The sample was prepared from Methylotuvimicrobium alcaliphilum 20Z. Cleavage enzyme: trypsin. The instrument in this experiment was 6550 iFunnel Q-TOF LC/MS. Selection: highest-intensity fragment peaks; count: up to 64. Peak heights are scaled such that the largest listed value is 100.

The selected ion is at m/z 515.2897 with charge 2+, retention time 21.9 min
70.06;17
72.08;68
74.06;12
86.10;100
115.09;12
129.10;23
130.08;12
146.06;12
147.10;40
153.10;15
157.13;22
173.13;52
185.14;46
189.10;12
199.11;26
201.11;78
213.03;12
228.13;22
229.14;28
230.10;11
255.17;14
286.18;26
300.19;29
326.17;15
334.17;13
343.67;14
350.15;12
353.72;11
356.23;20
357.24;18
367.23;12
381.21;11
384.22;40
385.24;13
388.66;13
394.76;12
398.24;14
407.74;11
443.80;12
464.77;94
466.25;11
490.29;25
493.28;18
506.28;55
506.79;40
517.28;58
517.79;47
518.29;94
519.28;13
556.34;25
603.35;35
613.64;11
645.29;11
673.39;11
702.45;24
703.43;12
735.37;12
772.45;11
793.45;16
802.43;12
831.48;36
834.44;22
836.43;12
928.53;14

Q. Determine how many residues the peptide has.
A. It contains 9 residues.

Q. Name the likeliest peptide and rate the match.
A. TPEVLETLK
Probability correct: 90%
Alternatives: none close

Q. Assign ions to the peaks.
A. [(70.06, "Imm-P"), (72.08, "Imm-V"), (74.06, "a1"), (86.10, "Imm-L/I"), (129.10, "y1-H2O"), (130.08, "y1-NH3"), (199.11, "b2"), (326.17, "internal-PEV"), (407.74, "y7-NH3 2+"), (464.77, "y8 2+"), (490.29, "y4"), (702.45, "y6"), (831.48, "y7"), (928.53, "y8")]

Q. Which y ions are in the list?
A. y4, y6, y7 and y8.

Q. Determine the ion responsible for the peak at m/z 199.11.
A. The peak at m/z 199.11 is b2: the first 2 residues (TP), charge 1+.

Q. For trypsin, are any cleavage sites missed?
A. No missed sites.